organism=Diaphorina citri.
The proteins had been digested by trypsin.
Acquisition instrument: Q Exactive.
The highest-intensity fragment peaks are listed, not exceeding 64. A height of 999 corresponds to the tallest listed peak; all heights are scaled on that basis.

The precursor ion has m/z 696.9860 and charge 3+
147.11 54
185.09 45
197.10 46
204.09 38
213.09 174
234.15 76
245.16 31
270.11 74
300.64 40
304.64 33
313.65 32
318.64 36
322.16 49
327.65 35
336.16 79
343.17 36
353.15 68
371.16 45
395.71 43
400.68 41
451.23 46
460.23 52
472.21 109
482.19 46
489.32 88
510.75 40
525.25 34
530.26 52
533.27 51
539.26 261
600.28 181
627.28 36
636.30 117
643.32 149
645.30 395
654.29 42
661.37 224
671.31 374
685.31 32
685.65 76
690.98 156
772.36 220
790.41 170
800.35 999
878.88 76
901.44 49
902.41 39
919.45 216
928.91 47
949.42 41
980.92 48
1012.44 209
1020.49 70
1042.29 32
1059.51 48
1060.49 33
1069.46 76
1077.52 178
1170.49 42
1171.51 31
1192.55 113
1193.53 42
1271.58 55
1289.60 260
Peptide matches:
1. GREEQAEPDGTEEGDRVSK - high, 99%
Monoisotopic mass: 2087.9356 Da; Precursor error: +0.3 ppm; Explained intensity: 88%; Cleavages seen: 15 of 18; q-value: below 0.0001; Precursor neutral mass: 2087.936 Da
Peak labels:
147.11 54 y1
185.09 45 internal PD-CO
197.10 46 b2-NH3
204.09 38 n/a
213.09 174 internal PD
234.15 76 y2
245.16 31 y4 2+
270.11 74 internal PDG
300.64 40 b5 2+
304.64 33 n/a
313.65 32 n/a
318.64 36 n/a
322.16 49 n/a
327.65 35 b6-NH3 2+
336.16 79 b6 2+
343.17 36 b3
353.15 68 n/a
371.16 45 internal PDGT
395.71 43 y7 2+
400.68 41 b7 2+
451.23 46 y8-H2O 2+
460.23 52 y8 2+
472.21 109 b4
482.19 46 n/a
489.32 88 y4
510.75 40 y9 2+
525.25 34 n/a
530.26 52 y10-H2O 2+
533.27 51 n/a
539.26 261 y10 2+
600.28 181 b5
627.28 36 n/a
636.30 117 y12-H2O 2+
643.32 149 a6
645.30 395 y12 2+
654.29 42 b6-NH3
661.37 224 y6
671.31 374 b6
685.31 32 n/a
685.65 76 n/a
690.98 156 precursor-H2O 3+
772.36 220 a7
790.41 170 y7
800.35 999 b7
878.88 76 b16 2+
901.44 49 y8-H2O
902.41 39 y8-NH3
919.45 216 y8
928.91 47 n/a
949.42 41 n/a
980.92 48 n/a
1012.44 209 b9
1020.49 70 y9
1042.29 32 n/a
1059.51 48 y10-H2O
1060.49 33 y10-NH3
1069.46 76 b10
1077.52 178 y10
1170.49 42 n/a
1171.51 31 n/a
1192.55 113 y11
1193.53 42 n/a
1271.58 55 y12-H2O
1289.60 260 y12